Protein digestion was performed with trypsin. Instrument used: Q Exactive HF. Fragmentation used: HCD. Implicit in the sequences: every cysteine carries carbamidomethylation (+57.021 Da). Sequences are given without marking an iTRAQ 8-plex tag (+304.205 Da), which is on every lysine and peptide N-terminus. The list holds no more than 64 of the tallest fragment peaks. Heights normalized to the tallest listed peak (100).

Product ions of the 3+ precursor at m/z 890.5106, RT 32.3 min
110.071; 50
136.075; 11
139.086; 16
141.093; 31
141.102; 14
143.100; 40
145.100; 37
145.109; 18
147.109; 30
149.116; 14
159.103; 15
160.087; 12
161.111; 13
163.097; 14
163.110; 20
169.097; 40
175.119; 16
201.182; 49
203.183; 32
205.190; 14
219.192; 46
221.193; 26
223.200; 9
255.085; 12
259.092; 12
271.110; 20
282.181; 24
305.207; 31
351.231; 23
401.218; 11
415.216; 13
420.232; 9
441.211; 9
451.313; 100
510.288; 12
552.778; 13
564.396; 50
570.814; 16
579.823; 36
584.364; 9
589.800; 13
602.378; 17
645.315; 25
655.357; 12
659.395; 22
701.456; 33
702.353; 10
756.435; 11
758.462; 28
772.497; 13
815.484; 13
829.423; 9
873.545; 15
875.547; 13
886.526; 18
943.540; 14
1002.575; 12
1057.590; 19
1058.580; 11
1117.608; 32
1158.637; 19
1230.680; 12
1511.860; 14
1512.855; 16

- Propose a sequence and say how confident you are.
  * PSLGVGAGNTPALIDETAHIK - 99%

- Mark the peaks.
  451.313 is y1 | 110.071 is immonium H | 564.396 is y2 | 701.456 is y3 | 1117.608 is y7 | 305.207 is cleaved tag | 758.462 is b5 | 282.181 is PAL internal | 351.231 is y3++ | 659.395 is b4 | 1057.590 is b9 | 1158.637 is b10 | 886.526 is b7 | 602.378 is b3 | 1512.855 is y11 iso1 | 873.545 is y5 | 1511.860 is y11 | 943.540 is b8 | 772.497 is y4 | 815.484 is b6 | 510.288 is PALID internal | 1230.680 is y8 | 1002.575 is y6 | 756.435 is y11++ | 584.364 is b3-H2O

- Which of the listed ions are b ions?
  b3, b4, b5, b6, b7, b8, b9 and b10.

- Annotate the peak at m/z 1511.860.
  m/z 1511.860 is y11: the last 11 residues (PALIDETAHIK), charge 1+.